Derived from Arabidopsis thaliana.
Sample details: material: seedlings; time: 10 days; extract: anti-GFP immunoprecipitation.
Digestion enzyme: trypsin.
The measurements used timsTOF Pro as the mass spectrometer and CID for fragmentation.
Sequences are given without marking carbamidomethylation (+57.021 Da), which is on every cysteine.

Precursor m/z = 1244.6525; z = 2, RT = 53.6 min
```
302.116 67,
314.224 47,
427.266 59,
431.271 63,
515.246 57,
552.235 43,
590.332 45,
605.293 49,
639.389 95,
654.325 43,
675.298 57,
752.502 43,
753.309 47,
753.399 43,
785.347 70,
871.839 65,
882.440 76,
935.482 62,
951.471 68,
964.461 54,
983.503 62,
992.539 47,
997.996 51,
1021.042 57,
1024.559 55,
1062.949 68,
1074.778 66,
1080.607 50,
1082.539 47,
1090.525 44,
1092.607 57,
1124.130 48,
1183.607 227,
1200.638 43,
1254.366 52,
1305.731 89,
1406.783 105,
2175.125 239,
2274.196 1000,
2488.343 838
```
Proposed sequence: VLVDYYESLTPAGN(deam)GRLPEVVPV, probability 75%
Fragment assignments:
y6: 639.389
y10: 1080.607
y13: 1305.731
y14: 1406.783
b4: 427.266
b5: 590.332
b6: 753.399
b7: 882.440
b9: 1082.539
b10: 1183.607
b20: 2175.125
b21: 2274.196
b8-H2O: 951.471
precursor: 2488.343